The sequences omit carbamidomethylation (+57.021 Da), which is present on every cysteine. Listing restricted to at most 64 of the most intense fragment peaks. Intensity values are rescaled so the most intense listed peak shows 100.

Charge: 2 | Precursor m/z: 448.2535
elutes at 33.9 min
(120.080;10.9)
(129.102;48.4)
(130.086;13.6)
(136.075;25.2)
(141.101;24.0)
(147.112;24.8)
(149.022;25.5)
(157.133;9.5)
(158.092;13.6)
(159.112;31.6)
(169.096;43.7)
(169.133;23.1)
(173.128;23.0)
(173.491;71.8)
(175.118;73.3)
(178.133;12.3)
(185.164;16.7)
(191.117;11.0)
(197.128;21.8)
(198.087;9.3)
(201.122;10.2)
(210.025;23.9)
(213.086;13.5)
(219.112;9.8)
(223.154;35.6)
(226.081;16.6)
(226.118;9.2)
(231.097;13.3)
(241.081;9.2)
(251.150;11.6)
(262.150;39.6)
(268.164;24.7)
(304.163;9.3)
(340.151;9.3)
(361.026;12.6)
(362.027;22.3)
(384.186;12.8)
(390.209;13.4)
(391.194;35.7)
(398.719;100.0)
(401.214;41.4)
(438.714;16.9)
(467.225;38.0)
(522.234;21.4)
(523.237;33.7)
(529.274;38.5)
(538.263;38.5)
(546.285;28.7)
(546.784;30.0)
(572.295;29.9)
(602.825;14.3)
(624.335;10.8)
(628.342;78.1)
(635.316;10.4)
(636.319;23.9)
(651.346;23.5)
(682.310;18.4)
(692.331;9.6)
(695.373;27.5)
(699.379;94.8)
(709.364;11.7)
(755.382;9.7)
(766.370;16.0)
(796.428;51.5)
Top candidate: VPAVQPER
Estimated confidence: 0.99
Calculated mass: 894.4923 Da
Precursor mass error: +0.1 ppm
Share of listed intensity explained: 35%
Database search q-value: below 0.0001
Taxon: Mus musculus
Fragment matches: y1-NH3 = 158.092 | a2 = 169.133 | y1 = 175.118 | b2 = 197.128 | b3 = 268.164 | y2 = 304.163 | y3-NH3 = 384.186 | y7-NH3++ = 390.209 | y7++ = 398.719 | y3 = 401.214 | y4 = 529.274 | y5 = 628.342 | y6 = 699.379 | y7 = 796.428
Probable co-eluting peptide: QDLAYER, charge 2, m/z 447.72; its peaks: y3 = 467.225 | y4 = 538.263 | y5 = 651.346 | y6 = 766.370

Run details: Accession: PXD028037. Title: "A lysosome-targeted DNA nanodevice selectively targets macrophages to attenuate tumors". The biological source of the sample is Mus musculus. Cells lysed in 4% sodium deoxycholate, reduced with DTT, alkylated with iodoacetamide, trypsin digested overnight, SDC removed by TFA precipitation, desalted on Oasis HLB µElution plate; LC-MS/MS on Orbitrap Fusion Lumos. Enzyme: trypsin. Acquisition: HCD on Orbitrap Fusion Lumos.